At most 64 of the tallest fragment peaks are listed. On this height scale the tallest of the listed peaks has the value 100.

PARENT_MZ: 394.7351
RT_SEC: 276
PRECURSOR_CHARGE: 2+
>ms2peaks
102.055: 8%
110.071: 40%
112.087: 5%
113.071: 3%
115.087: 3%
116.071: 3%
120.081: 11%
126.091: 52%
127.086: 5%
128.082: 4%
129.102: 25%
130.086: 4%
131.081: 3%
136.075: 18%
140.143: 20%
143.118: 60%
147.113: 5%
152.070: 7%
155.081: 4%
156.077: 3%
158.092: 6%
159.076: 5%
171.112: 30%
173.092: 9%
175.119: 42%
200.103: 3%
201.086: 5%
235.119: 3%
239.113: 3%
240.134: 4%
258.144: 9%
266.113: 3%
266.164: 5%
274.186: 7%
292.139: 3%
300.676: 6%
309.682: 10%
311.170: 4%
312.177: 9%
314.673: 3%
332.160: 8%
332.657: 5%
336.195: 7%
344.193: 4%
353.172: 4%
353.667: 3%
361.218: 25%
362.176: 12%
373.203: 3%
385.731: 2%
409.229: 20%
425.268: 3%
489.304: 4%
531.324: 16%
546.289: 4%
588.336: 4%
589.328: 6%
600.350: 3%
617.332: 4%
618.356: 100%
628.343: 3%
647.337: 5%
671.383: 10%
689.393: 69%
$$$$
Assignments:
175.12 y1 +R
274.19 y2 +V
361.22 y3 +S
531.32 y4 +K[Acetyl]
266.16 y4++
618.36 y5 +S
309.68 y5++
689.39 y6 +A
171.11 b2 +VA
258.14 b3 +S
158.09 y1-NH3
344.19 y3-NH3
600.35 y5-H2O
300.68 y5-H2O++
671.38 y6-H2O
336.20 y6-H2O++
240.13 b3-H2O
143.12 a2
385.73 precursor-H2O++
131.08 internal AS-CO
159.08 internal AS
112.09 imm(R-NH3)
126.09 imm(K(ac)-NH3)
Proposed sequence: VASK[Acetyl]SVR (confident, 99%)
Mods: acetylation on K4; Elemental formula: C33H61N11O11; Precursor error: +0.6 ppm; Share of listed intensity explained: 62%; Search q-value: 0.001; Organism: Streptomyces coelicolor

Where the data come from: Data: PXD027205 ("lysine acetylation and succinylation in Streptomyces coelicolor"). The sample originates from Streptomyces coelicolor. Sample conditions: strain: M145; material: mycelium cells; medium: TSB with 50 mM glucose; time: log phase, 2 days. Protease: trypsin. Fragmentation by HCD; spectra measured on Q Exactive HF-X.